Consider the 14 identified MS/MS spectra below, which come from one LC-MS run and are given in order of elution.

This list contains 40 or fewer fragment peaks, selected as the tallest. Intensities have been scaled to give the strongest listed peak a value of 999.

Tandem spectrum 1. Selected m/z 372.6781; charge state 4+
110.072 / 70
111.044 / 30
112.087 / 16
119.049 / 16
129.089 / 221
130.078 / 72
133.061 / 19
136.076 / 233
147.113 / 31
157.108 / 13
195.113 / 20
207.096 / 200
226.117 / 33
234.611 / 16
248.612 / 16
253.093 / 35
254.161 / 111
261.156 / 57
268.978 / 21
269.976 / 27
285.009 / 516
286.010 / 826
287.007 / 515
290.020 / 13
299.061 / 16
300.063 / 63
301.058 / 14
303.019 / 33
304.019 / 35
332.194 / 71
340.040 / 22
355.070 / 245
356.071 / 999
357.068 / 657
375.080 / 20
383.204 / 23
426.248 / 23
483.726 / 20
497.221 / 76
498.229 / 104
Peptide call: RPEDDKDHYANK
Certainty: highly likely
PTMs: none; Calculated monoisotopic mass: 1486.6801 Da; Protein's organism: Pyrococcus furiosus
Fragment matches: 110.072 (imm. H), 112.087 (imm. R-17), 136.076 (imm. Y), 147.113 (y1), 254.161 (b2), 261.156 (y2), 332.194 (y3), 383.204 (b3), 497.221 (b8(2+)), 498.229 (b4)

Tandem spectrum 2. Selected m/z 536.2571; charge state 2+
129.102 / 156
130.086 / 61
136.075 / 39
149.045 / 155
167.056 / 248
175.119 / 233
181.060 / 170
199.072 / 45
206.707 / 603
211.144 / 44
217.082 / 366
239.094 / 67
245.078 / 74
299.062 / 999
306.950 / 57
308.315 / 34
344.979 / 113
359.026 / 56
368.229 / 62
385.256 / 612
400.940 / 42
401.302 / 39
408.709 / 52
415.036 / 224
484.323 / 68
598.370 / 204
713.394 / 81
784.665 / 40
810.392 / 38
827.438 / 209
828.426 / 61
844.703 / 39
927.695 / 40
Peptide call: DENDNVPIR
Certainty: almost certain
PTMs: none; Calculated monoisotopic mass: 1070.4993 Da; Protein's organism: Pyrococcus furiosus
Fragment matches: 175.119 (y1), 217.082 (a2), 245.078 (b2), 368.229 (y3-17), 385.256 (y3), 484.323 (y4), 598.370 (y5), 713.394 (y6), 827.438 (y7)

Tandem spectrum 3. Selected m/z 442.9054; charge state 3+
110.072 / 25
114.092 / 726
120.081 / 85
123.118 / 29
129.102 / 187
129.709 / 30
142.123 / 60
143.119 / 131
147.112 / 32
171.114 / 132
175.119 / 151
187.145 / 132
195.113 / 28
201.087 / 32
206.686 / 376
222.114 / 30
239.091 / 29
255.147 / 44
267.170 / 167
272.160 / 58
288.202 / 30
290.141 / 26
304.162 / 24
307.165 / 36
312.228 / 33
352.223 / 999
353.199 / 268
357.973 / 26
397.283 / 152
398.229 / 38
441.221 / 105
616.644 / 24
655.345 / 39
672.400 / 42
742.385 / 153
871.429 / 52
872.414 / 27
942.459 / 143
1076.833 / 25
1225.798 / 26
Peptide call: ITGLAESTIHER
Certainty: almost certain
PTMs: none; Calculated monoisotopic mass: 1325.6939 Da; Protein's organism: Pyrococcus furiosus
Fragment matches: 110.072 (imm. H), 175.119 (y1), 187.145 (a2), 272.160 (b3), 304.162 (y2), 441.221 (y3), 655.345 (y5), 742.385 (y6), 871.429 (y7), 942.459 (y8)

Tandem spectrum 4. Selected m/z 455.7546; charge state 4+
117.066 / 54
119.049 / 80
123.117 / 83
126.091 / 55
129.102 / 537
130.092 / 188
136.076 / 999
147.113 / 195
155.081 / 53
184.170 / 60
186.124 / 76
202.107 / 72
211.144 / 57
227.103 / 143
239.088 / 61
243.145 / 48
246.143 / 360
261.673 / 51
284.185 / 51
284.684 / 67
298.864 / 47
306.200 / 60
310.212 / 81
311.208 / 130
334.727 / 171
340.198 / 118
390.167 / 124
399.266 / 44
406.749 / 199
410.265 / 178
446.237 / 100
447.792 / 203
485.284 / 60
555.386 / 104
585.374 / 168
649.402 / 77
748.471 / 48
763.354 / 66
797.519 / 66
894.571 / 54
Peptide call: GSTKPEYYPGGKPIVVK
Certainty: highly likely
PTMs: none; Calculated monoisotopic mass: 1818.9880 Da; Protein's organism: Pyrococcus furiosus
Fragment matches: 117.066 (a2), 129.102 (y1-18), 136.076 (imm. Y), 147.113 (y1), 243.145 (int(GGK)), 298.864 (y9(3+)), 310.212 (int(PIV)), 340.198 (int(PGGK)), 390.167 (int(PEY)), 399.266 (y8(2+)), 447.792 (y9(2+)), 555.386 (y5), 763.354 (b7), 797.519 (y8), 894.571 (y9)

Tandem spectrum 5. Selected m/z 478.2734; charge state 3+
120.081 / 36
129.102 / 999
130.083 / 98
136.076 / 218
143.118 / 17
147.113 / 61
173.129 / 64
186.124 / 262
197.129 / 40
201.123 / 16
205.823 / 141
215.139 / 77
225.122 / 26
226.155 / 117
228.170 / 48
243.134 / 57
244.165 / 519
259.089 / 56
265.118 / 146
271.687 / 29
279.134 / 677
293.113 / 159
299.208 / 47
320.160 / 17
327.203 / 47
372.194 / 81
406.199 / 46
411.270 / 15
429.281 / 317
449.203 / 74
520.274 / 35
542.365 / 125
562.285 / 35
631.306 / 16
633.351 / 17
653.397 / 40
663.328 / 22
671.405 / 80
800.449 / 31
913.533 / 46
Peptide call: VKYELEEIGKPK
Certainty: almost certain
PTMs: none; Calculated monoisotopic mass: 1431.7973 Da; Protein's organism: Pyrococcus furiosus
Fragment matches: 129.102 (y1-18), 136.076 (imm. Y), 147.113 (y1), 226.155 (y2-18), 228.170 (b2), 244.165 (y2), 271.687 (y5(2+)), 299.208 (int(IGK)), 327.203 (y6-18(2+)), 406.199 (int(YEL)), 411.270 (y4-18), 429.281 (y4), 520.274 (b4), 542.365 (y5), 653.397 (y6-18), 671.405 (y6), 800.449 (y7), 913.533 (y8)

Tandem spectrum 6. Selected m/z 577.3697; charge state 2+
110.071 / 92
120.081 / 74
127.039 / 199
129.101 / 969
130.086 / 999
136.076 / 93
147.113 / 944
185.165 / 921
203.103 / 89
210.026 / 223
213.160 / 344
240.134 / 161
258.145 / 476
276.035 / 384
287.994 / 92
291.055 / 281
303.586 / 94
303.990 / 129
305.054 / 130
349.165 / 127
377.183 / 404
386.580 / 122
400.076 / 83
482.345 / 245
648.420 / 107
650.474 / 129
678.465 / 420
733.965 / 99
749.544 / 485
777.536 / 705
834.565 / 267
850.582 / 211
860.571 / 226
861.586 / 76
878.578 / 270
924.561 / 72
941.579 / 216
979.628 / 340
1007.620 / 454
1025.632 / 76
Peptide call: VIIRPVVTEK
Certainty: almost certain
PTMs: none; Calculated monoisotopic mass: 1152.7230 Da; Protein's organism: Pyrococcus furiosus
Fragment matches: 129.101 (y1-18), 130.086 (y1-17), 147.113 (y1), 185.165 (a2), 213.160 (b2), 258.145 (y2-18), 482.345 (b4), 650.474 (a6), 678.465 (b6), 749.544 (a7), 777.536 (b7), 850.582 (a8), 860.571 (b8-18), 878.578 (b8), 924.561 (y8-17), 941.579 (y8), 979.628 (a9), 1007.620 (b9)

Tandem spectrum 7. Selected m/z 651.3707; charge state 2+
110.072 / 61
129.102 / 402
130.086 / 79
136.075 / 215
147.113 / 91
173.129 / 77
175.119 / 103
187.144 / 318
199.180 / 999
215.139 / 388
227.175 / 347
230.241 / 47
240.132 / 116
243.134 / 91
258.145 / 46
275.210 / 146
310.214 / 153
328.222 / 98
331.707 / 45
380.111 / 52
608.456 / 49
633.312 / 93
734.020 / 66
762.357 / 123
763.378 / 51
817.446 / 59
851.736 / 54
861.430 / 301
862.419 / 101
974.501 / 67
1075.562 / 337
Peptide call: LITLVENDEKK
Certainty: almost certain
PTMs: none; Calculated monoisotopic mass: 1300.7238 Da; Protein's organism: Pyrococcus furiosus
Fragment matches: 129.102 (y1-18), 130.086 (y1-17), 147.113 (y1), 187.144 (int(IT-28)), 199.180 (a2), 215.139 (int(IT)), 227.175 (b2), 240.132 (int(EK-18)), 258.145 (int(EK)), 275.210 (y2), 310.214 (b3-18), 328.222 (b3), 633.312 (y5), 762.357 (y6), 861.430 (y7), 1075.562 (y9)

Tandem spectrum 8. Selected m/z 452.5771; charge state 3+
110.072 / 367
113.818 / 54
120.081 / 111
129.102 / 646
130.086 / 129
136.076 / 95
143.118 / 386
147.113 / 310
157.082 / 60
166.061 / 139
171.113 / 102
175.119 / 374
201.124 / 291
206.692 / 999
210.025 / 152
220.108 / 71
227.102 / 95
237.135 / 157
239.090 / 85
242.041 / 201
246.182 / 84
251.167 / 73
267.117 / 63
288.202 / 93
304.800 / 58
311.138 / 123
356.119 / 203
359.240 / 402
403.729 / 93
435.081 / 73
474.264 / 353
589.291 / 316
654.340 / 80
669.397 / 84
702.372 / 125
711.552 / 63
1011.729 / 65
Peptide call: AVKPEELDDALR
Certainty: almost certain
PTMs: none; Calculated monoisotopic mass: 1354.7092 Da; Protein's organism: Pyrococcus furiosus
Fragment matches: 143.118 (a2), 171.113 (b2), 175.119 (y1), 288.202 (y2), 359.240 (y3), 474.264 (y4), 589.291 (y5), 654.340 (b6), 702.372 (y6)

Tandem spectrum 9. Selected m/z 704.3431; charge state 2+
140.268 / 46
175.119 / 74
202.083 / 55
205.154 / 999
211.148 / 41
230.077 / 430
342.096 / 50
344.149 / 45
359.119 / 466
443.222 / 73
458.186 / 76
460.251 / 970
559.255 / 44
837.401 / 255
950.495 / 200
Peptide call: NDEVIYVDPSTR
Certainty: almost certain
PTMs: none; Calculated monoisotopic mass: 1406.6678 Da; Protein's organism: Pyrococcus furiosus
Fragment matches: 175.119 (y1), 202.083 (a2), 230.077 (b2), 342.096 (b3-17), 359.119 (b3), 443.222 (y4-17), 458.186 (b4), 460.251 (y4), 837.401 (y7), 950.495 (y8)

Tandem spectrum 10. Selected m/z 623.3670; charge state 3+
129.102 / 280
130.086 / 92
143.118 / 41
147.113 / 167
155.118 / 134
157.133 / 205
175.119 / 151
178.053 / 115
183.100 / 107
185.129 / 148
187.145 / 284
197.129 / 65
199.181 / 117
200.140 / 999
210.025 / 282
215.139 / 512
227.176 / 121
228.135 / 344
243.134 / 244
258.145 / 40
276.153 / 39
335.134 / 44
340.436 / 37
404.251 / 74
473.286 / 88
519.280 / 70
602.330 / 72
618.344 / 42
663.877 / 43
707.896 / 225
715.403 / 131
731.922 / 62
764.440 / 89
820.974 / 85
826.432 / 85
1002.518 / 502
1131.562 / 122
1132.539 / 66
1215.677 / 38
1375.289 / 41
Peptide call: NIIIAQNKIELVDKEK
Certainty: almost certain
PTMs: none; Calculated monoisotopic mass: 1867.0779 Da; Protein's organism: Pyrococcus furiosus
Fragment matches: 129.102 (y1-18), 130.086 (y1-17), 147.113 (y1), 200.140 (a2), 228.135 (b2), 258.145 (y2-18), 276.153 (y2), 404.251 (y3), 519.280 (y4), 618.344 (y5), 663.877 (y11-17(2+)), 707.896 (y12(2+)), 764.440 (y13(2+)), 820.974 (y14(2+)), 1215.677 (y10)

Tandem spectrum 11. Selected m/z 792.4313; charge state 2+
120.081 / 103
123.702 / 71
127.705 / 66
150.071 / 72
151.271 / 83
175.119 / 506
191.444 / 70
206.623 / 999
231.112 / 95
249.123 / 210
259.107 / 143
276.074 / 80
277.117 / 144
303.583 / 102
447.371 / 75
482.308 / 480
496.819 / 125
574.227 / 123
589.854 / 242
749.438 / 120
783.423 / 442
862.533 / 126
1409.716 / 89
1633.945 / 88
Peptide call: EFEGEIIQRPPLR
Certainty: highly likely
PTMs: none; Calculated monoisotopic mass: 1582.8467 Da; Protein's organism: Pyrococcus furiosus
Fragment matches: 120.081 (imm. F), 175.119 (y1), 249.123 (a2), 259.107 (b2-18), 277.117 (b2), 482.308 (y4), 496.819 (y8(2+)), 589.854 (y10(2+)), 749.438 (y6-17), 783.423 (prec-18(2+)), 862.533 (y7-17)

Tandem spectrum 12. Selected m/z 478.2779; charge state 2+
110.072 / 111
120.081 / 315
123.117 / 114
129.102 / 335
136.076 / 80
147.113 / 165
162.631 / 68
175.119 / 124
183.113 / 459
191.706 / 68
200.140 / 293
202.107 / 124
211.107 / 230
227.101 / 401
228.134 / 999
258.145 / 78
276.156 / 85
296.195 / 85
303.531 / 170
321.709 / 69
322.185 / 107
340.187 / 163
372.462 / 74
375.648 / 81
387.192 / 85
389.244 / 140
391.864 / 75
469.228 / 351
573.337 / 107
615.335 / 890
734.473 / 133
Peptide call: LNIPEIEK
Certainty: almost certain
PTMs: none; Calculated monoisotopic mass: 954.5386 Da; Protein's organism: Pyrococcus furiosus
Fragment matches: 129.102 (y1-18), 147.113 (y1), 200.140 (a2), 211.107 (b2-17), 227.101 (int(PE)), 228.134 (b2), 258.145 (y2-18), 276.156 (y2), 340.187 (int(IPE)), 389.244 (y3), 469.228 (int(PEIE)), 615.335 (y5)

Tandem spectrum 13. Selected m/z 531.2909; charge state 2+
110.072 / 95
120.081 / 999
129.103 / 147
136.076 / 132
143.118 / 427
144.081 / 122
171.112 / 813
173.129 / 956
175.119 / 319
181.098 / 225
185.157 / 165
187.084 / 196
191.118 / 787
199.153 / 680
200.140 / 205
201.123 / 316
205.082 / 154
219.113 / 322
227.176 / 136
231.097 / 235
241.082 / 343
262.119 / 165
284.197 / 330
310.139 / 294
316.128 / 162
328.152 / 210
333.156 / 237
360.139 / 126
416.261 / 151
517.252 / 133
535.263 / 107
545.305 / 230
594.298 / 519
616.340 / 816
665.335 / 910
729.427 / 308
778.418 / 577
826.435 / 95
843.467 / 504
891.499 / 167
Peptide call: AFNIAEQLR
Certainty: almost certain
PTMs: none; Calculated monoisotopic mass: 1060.5665 Da; Protein's organism: Pyrococcus furiosus
Fragment matches: 120.081 (imm. F), 175.119 (y1), 191.118 (a2), 219.113 (b2), 316.128 (b3-17), 333.156 (b3), 416.261 (y3), 545.305 (y4), 616.340 (y5), 729.427 (y6), 826.435 (y7-17), 843.467 (y7)

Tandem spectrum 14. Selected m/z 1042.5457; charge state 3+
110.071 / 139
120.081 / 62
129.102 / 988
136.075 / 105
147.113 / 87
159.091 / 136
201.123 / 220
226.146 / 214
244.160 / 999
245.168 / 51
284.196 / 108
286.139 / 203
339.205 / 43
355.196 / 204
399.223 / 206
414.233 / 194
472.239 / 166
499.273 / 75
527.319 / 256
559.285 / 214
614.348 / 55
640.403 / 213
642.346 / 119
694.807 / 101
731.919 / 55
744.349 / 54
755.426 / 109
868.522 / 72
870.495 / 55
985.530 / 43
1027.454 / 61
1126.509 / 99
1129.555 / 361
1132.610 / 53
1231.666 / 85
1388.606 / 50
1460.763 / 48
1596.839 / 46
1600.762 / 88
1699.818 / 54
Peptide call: DIKDGIIIPGDGATYHEVVFDVLVWEPK
Certainty: highly likely
PTMs: none; Calculated monoisotopic mass: 3124.6121 Da; Protein's organism: Pyrococcus furiosus
Fragment matches: 110.071 (imm. H), 120.081 (imm. F), 129.102 (y1-18), 136.075 (imm. Y), 147.113 (y1), 159.091 (imm. W), 201.123 (a2), 284.196 (int(GII)), 286.139 (int(DGI)), 339.205 (b3-18), 355.196 (y3-18), 399.223 (int(DGII)), 414.233 (int(IKDG)), 472.239 (b4), 559.285 (y4), 614.348 (a6), 642.346 (b6), 755.426 (b7), 868.522 (b8), 870.495 (y7), 985.530 (y8), 1129.555 (y20(2+)), 1132.610 (y9), 1231.666 (y10), 1596.839 (y13)

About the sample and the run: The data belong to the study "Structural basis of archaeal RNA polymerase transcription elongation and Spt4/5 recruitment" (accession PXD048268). The sample material stems from Pyrococcus furiosus. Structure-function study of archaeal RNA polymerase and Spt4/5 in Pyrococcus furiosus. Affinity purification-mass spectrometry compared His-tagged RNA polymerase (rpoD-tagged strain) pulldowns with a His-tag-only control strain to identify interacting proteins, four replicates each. His-tag pulldown on MagneHis beads from lysed cells, acetone precipitation, SDS-PAGE with 23 gel slices, in-gel trypsin digestion, C18 nanoLC, Q Exactive HF DDA Top30; Mascot-merged results per lane. Sample conditions: material: His-tag affinity eluate from cell lysate; genotype: His-tagged rpoD (RNA polymerase subunit D); treatment: pulldown bait: His-tagged RNA polymerase; time: 12 hours growth; medium: half-strength SME with yeast extract, peptone, pyruvate; setting: 95 °C, anaerobic. The digest was prepared with trypsin. Data acquired on Q Exactive HF.